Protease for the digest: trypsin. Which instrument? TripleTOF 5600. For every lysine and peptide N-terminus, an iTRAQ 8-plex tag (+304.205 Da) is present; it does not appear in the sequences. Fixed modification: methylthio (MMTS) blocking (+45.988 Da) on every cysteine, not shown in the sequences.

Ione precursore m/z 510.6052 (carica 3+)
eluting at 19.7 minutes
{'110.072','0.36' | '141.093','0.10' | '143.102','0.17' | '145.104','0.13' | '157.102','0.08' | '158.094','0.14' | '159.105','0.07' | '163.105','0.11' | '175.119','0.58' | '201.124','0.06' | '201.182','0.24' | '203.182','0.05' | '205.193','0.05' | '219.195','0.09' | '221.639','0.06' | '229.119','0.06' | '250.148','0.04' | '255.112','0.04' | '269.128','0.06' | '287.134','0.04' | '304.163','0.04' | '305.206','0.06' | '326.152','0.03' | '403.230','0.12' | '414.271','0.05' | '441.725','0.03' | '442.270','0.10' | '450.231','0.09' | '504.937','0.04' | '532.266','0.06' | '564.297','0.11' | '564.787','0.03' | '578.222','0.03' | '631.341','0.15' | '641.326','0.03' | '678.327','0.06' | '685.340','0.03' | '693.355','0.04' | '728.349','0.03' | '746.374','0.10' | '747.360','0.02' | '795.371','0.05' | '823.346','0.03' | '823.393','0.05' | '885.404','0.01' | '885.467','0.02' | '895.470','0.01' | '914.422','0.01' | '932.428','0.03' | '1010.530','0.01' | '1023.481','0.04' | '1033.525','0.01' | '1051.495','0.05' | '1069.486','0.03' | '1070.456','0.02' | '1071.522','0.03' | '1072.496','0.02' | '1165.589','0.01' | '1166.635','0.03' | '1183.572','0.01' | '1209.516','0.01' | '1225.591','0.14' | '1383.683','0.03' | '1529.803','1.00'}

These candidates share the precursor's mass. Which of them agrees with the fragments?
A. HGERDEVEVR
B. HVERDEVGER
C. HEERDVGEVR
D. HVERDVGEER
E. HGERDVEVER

Option: E; peptide: HGERDVEVER. Matched b and y ions stand at 9 for A, 4 for B, 5 for C, 4 for D and 11 for E.

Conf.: 99%
Assigned peaks: 110.07 is H immonium, 158.09 is y_1-NH3, 175.12 is y_1, 221.64 is b_1(2+), 250.15 is b_2(2+), 287.13 is y_2-NH3, 304.16 is y_2, 403.23 is y_3, 414.27 is a_1, 441.73 is b_5-NH3(2+), 442.27 is b_1, 450.23 is b_5(2+), 504.94 is precursor-NH3(3+), 532.27 is y_4, 564.30 is b_7(2+), 631.34 is y_5, 728.35 is y_6-H2O, 746.37 is y_6, 1071.52 is y_9-NH3, 1529.80 is precursor